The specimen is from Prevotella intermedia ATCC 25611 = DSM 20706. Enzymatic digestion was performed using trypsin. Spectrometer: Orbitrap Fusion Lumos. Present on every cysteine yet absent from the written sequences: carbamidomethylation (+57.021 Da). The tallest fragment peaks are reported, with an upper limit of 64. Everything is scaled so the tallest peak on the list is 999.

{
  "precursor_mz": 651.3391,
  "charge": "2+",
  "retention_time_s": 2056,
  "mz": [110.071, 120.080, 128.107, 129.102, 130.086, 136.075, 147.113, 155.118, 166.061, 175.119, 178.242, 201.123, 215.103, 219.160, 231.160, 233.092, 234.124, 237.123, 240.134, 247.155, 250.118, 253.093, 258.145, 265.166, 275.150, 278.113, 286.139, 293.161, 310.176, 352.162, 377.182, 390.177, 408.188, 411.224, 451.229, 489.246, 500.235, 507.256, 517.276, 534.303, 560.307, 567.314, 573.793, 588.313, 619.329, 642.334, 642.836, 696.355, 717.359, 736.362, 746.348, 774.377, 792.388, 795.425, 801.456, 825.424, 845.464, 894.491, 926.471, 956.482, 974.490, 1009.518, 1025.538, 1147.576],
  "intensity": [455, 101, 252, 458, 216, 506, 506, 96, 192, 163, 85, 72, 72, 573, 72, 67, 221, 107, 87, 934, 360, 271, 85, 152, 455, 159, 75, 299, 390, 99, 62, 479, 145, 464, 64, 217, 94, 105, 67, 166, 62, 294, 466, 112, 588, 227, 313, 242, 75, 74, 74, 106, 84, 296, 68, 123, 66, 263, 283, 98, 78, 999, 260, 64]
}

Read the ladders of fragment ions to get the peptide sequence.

Charge 2+ and m/z 651.3391 put the neutral mass of the precursor at 1300.664 Da.

y series (read from the C-terminus; start 19.018, water plus a proton):
y1 147.113: +128.095 = K
y2 310.176: +163.063 = Y
y3 411.224: +101.048 = T
y ion 567.314: +156.090 = perhaps R, or G + V (order unknown)
y ion 696.355: +129.041 = E
y ion 795.425: +99.070 = V
y ion 894.491: +99.066 = V
y ion 1009.518: +115.027 = D
Step from the last y ion to MH+: 292.15 = unidentified residues

b ladder (N-terminus first), start = proton (1.007):
b ion 293.161: +292.154 = unidentified residues
b ion 408.188: +115.027 = D
b ion 507.256: +99.068 = V
b ion 792.388: +285.132 = perhaps E + R, or V + W (order unknown)

Given the precursor mass, the b ion at 792.388 and the y ion at 567.314 break bonds that are 57.02 apart: G
Given the precursor mass, the b ion at 792.388 and the y ion at 411.224 break bonds that are 99.07 apart: V

That gives {292.154}DVVEGVTYK; these steps do not settle the rest.

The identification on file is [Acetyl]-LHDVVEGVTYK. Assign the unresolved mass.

Gap 292.154 -> [Acetyl]-LH (292.154)
The peptide's calculated mass is 1300.666 Da.

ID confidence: 0.85
Peak labels: 1009.52 = y9, 147.11 = y1, 136.08 = Y immonium, 390.18 = b3-H2O, 573.79 = y10(2+), 411.22 = y3, 129.10 = y1-H2O, 275.15 = b2-H2O, 110.07 = H immonium, 310.18 = y2, 642.84 = p-H2O(2+) isotope, 293.16 = b2, 795.43 = y7, 567.31 = y5, 253.09 = int. HD, 894.49 = y8, 128.11 = a1, 696.36 = y6, 642.33 = p-H2O(2+), 489.25 = b4-H2O, 130.09 = y1-NH3, 265.17 = a2, 408.19 = b3, 588.31 = b5-H2O, 774.38 = b7-H2O, 507.26 = b4, 352.16 = int. HDV, 240.13 = int. GVT-H2O, 258.15 = int. GVT, 792.39 = b7, 974.49 = b9-H2O, 717.36 = b6-H2O, 286.14 = int. VEG, 215.10 = int. DV, 201.12 = int. VT, 451.23 = int. HDVV